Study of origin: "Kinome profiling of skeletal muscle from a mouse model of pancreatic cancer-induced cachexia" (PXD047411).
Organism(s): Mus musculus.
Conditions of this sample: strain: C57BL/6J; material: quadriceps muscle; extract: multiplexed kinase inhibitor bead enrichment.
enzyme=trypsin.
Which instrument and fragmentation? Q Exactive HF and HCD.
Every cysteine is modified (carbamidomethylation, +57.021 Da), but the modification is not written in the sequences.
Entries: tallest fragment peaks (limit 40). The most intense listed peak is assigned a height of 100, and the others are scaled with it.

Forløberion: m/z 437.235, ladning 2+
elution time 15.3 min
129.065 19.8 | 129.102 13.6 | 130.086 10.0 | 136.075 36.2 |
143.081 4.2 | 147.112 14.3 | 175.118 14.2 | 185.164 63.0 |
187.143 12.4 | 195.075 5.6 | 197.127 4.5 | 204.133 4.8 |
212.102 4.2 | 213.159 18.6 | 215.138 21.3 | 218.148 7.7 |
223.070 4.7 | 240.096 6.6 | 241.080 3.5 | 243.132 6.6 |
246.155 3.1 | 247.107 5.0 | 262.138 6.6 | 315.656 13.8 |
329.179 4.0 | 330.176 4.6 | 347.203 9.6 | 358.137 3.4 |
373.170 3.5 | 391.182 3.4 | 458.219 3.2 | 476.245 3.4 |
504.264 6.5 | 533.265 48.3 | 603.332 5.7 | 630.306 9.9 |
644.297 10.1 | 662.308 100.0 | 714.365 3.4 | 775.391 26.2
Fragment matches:
147.11 y1
262.14 y2
391.18 y3
504.26 y4
603.33 y5
143.08 b2
129.10 y1-H2O
130.09 y1-NH3
373.17 y3-H2O
714.37 y6-NH3
Sequence: AAQVLEDK
How sure: 0.90
Close rivals: none in contention
Modifications: none | Formula: C37H64N10O14 | Monoisotopic mass: 872.4603 Da | Matched intensity: 13% | Bond coverage: 6 of 7 | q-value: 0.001 | Source protein: Calsequestrin-1 (Casq1, O09165) | Position in protein: 95-102 | Neutral mass: 872.455 Da | Specificity: one end was not made by the enzyme | Order not fixed by the main ion series: none